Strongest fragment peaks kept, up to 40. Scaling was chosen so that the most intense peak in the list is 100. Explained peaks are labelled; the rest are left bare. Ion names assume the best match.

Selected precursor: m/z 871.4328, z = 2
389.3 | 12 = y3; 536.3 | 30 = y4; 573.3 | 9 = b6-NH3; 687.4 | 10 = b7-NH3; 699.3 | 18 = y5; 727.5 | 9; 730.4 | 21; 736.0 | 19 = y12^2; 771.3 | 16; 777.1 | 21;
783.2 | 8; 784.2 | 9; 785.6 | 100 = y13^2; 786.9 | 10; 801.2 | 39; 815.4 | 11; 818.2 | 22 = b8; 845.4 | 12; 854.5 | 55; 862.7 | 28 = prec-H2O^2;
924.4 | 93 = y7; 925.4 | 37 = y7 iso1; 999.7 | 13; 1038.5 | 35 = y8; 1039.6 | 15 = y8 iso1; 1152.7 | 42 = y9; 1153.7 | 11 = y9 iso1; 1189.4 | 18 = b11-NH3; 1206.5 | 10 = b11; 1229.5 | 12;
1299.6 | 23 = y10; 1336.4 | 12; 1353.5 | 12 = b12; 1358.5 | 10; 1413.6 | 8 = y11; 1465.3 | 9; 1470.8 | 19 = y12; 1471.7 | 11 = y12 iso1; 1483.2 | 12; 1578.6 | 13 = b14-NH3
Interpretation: TAVGNFNNPQYFELK (very strong)
Calculated monoisotopic mass: 1740.8471 Da
Precursor mass error: +2.2 ppm
Intensity explained: 68%
Cleavages seen: 10 of 14
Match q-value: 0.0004
Protein: Copper amine oxidase-like N-terminal domain-containing protein (CLNEO_01590, A0A136WHZ4)
Taxon: Anaerotignum neopropionicum
Measured neutral mass: 1740.851 Da
Stretches of unproven order: T1-A2, P9-Q10, E13-K15

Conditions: Species in the dataset: Acetobacterium wieringae and Anaerotignum neopropionicum DSM 3847. Cell pellets lysed in SDS buffer with sonication; 60 µg protein run shortly on SDS-PAGE, lane cut into four slices, reduced, alkylated, in-gel trypsin digested, C18 cleanup; nanoLC C18 reversed phase, LTQ-Orbitrap XL positive mode, data-dependent CID MS/MS, label-free quantitation. Sample conditions: strain: Acetobacterium wieringae strain JM + Anaerotignum neopropionicum DSM 3847; material: cell pellet; treatment: carbon monoxide with 20 mM acetate; medium: basal medium with 1 mM formate, 0.1 g/L yeast extract, 20 mM acetate, CO/N2/CO2 (50:30:20) headspace; time: day 4; extract: SDS lysate, in-gel trypsin digest; fraction: gel slice 2. The enzyme used for digestion was trypsin. Fragmentation type: CID. Fragments were measured at unit resolution, so match them within 0.5 m/z.